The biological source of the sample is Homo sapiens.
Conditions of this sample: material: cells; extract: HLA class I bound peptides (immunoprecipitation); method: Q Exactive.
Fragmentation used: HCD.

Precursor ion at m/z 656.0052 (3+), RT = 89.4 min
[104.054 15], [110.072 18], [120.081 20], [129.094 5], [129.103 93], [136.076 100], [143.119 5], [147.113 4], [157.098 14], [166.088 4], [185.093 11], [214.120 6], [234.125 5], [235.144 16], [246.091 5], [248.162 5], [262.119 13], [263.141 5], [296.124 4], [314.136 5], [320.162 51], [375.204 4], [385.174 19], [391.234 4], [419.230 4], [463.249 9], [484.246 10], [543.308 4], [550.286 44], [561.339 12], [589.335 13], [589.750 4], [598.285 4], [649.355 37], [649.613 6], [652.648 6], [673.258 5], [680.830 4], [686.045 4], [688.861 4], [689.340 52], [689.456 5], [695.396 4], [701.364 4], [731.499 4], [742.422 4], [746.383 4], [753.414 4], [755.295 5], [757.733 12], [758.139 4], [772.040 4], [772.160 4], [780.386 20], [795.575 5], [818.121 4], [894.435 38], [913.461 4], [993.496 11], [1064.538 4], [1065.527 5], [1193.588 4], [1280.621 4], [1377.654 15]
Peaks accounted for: 136.076 imm Y, 129.103 a2, 689.340 y13^2+, 320.162 b3, 550.286 y5, 894.435 y8, 649.355 y6, 780.386 y7, 385.174 internal-PSEA, 235.144 internal-VY-28, 104.054 imm M, 1377.654 y13, 157.098 b2, 589.335 b6, 561.339 a6, 185.093 internal-PS, 993.496 y9, 463.249 y4, 214.120 internal-VN, 248.162 y2, 314.136 internal-PSE, 263.141 internal-VY, 246.091 internal-NM, 391.234 a4, 680.830 y13-17^2+, 1280.621 y12, 147.113 y1, 598.285 internal-PSEAVN, 296.124 internal-PSE-18, 419.230 b4, 1193.588 y11, 1064.538 y10
Sequences that fit:
#1 GVYVGLPSEAVNMVSSQTK [99%]
Modified residues: none | Calculated mass: 1964.9877 Da | Precursor error: +3.1 ppm | Explained intensity: 77% | From protein: Overexpressed in colon carcinoma 1 protein (OCC1, Q8TAD7) | Measured neutral mass: 1964.994 Da